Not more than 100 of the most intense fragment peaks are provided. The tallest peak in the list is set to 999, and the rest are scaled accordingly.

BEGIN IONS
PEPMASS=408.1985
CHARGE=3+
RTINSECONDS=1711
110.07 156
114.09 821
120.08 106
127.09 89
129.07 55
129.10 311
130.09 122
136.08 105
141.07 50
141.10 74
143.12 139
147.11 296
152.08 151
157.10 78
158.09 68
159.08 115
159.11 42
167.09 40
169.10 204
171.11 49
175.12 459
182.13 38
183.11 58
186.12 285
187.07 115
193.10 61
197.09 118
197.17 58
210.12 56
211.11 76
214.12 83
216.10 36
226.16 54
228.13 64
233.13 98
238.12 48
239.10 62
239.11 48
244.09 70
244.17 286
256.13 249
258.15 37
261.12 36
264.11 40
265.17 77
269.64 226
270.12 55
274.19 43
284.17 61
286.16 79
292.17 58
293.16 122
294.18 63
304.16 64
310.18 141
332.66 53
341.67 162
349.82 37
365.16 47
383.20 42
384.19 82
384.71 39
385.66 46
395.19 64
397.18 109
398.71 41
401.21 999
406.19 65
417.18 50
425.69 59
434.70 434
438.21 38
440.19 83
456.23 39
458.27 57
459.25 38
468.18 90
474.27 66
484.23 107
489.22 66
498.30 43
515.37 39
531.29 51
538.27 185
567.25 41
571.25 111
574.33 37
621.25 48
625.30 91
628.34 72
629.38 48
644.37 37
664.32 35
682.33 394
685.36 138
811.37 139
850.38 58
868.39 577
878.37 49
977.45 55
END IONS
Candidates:
- (+42.01)-VNVGEGSHPER: 0.99
PTMs: acetylation on the N-terminus
Formula: C50H79N17O19
Theoretical neutral mass: 1221.5738 Da
Matched intensity: 59%
Source protein: Filamin-C (FLNC, Q14315)
Position in protein: 756-766
Taxon: Homo sapiens
Observed mass: 1221.574 Da
Order taken from the database: V1-N2
Ion assignments:
175.12,y1+
304.16,y2+
401.21,y3+
538.27,y4+
269.64,y4++
625.30,y5+
682.33,y6+
341.67,y6++
811.37,y7+
406.19,y7++
868.39,y8+
434.70,y8++
484.23,y9++
256.13,b2+
158.09,y1-NH3+
383.20,y3-H2O+
384.19,y3-NH3+
261.12,y4-NH3++
664.32,y6-H2O+
332.66,y6-H2O++
397.18,y7-H2O++
850.38,y8-H2O+
425.69,y8-H2O++
238.12,b2-H2O+
239.10,b2-NH3+
114.09,a1+
228.13,a2+
129.10,internal-VG-CO
157.10,internal-VG
159.08,internal-GE-CO
186.12,internal-NV-CO
187.07,internal-GE
214.12,internal-NV
244.09,internal-GEG
110.07,imm H

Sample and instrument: Sample origin: Homo sapiens. Protease used: trypsin. Which fragmentation method? HCD.